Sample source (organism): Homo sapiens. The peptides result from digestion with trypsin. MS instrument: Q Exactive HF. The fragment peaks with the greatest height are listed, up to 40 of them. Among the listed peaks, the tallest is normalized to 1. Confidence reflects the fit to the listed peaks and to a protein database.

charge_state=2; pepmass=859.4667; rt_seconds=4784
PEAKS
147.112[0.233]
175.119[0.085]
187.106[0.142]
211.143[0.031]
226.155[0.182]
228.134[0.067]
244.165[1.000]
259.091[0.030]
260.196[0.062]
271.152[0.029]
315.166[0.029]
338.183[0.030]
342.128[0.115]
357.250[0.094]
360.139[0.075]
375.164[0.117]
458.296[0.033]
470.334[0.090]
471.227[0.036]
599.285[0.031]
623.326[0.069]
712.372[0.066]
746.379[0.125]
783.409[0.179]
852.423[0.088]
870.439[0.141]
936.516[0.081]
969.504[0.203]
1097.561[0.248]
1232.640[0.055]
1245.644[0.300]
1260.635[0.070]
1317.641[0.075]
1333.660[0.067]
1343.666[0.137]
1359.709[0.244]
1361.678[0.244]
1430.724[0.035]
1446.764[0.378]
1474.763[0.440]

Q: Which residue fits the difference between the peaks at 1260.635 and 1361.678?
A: The residue mass of threonine (T) is 101.048, which matches the gap of 101.043.

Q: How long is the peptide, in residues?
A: Its length is 15 residues.

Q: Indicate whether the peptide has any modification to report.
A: No modification to report.

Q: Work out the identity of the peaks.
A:
147.11  y1
187.11  SV internal
211.14  LP internal
226.16  y2-H2O
228.13  VQ internal
244.17  y2
271.15  b2
315.17  SVQ internal
357.25  y3
458.30  y4
471.23  b4
599.29  b5
712.37  b6
783.41  b7
852.42  b8-H2O
870.44  b8
969.50  b9
1097.56  b10
1232.64  a11
1260.64  b11
1343.67  b12-H2O
1359.71  y12-NH3
1361.68  b12
1446.76  a13
1474.76  b13

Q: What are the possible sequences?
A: NRAEQLASVQYTLPK
Match confidence: 98%
Competing matches: none close

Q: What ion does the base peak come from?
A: Ion y2 is the peak at m/z 244.165: the last 2 residues (PK), charge 1+.